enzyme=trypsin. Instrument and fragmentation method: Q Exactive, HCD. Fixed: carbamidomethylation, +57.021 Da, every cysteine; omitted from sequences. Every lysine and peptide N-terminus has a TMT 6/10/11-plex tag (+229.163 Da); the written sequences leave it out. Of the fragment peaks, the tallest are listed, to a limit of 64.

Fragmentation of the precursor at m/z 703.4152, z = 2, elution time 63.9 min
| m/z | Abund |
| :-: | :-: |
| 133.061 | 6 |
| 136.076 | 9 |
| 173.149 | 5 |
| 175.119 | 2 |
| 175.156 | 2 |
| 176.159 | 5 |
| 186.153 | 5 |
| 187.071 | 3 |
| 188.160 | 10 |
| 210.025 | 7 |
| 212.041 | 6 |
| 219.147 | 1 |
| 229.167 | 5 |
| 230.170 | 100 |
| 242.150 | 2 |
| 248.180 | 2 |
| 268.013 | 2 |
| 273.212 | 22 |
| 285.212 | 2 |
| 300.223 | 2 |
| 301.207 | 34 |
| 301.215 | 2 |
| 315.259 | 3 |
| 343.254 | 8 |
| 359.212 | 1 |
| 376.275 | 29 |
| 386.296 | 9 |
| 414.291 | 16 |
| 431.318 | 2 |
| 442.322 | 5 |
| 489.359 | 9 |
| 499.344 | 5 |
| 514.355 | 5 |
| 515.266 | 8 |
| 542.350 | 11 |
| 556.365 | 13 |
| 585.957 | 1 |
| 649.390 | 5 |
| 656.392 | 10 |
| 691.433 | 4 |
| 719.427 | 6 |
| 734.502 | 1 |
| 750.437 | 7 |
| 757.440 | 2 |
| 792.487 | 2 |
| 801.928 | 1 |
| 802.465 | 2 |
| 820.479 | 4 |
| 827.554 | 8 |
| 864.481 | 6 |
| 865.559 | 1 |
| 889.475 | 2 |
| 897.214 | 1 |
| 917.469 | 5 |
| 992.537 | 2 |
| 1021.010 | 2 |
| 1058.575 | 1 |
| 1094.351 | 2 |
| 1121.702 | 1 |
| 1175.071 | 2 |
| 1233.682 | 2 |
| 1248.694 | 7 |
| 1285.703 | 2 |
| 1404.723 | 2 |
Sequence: ALQNTCLK 99%
Modified residues: only the fixed ones | Elemental formula: C55[13C]8H110N14[15N]2O17S | Calculated mass: 1404.8165 Da | Mass error: -0.4 ppm | Cleavages seen: 7 of 7 | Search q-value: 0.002 | Precursor neutral mass: 1404.816 Da | Order taken from the database: none
Fragment matches: whole tag at 230.170 | a1 at 273.212 | b1 at 301.207 | y1 at 376.275 | a2 at 386.296 | b2 at 414.291 | y2 at 489.359 | a3 at 514.355 | b3 at 542.350 | y3 at 649.390 | b4 at 656.392 | y4 at 750.437 | b5 at 757.440 | y5 at 864.481 | a6 at 889.475 | b6 at 917.469 | y6 at 992.537